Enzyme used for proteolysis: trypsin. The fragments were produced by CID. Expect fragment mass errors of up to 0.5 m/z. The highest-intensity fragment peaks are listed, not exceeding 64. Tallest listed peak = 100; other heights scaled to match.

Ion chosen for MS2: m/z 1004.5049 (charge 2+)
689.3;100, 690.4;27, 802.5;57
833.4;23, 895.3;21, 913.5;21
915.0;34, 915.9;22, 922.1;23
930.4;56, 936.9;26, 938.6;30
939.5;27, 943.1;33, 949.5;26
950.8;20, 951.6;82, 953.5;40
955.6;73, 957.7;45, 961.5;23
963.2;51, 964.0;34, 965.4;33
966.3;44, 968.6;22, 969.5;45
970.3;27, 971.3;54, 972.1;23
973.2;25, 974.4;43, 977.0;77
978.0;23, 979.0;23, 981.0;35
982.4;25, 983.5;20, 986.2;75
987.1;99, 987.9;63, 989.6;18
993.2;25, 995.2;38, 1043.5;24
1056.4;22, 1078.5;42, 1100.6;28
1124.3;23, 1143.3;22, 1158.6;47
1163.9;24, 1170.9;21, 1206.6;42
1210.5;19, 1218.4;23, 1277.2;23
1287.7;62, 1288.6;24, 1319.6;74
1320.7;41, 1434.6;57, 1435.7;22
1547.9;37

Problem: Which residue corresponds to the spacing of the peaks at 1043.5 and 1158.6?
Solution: Delta = 115.1; match: aspartate (D) (residue mass 115.0).

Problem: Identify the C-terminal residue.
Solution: Lysine, K.

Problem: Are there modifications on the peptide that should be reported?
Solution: No modifications to list.

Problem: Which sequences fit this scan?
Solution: FGQQLFEDLQIGENELK
Posterior probability: 99%

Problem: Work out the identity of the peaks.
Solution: y6 (689.3), y6 M+1 (690.4), y7 (802.5), b7-NH3 (833.4), y8-NH3 (913.5), y16-H2O++ (922.1), y8 (930.4), b8 (965.4), precursor-H2O++ (995.2), y9 (1043.5), b9 (1078.5), y10 (1158.6), b10 (1206.6), y11 (1287.7), y11 M+1 (1288.6), b11 (1319.6), b11 M+1 (1320.7), y12 (1434.6), y12 M+1 (1435.7), y13 (1547.9)

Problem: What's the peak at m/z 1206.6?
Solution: At m/z 1206.6 the ion is b10, which denotes the first 10 residues (FGQQLFEDLQ), charge 1+.

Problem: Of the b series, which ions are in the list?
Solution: b8, b9, b10 and b11.

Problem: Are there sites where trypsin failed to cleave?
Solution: No, none.

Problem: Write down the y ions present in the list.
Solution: y6, y7, y8, y9, y10, y11, y12 and y13.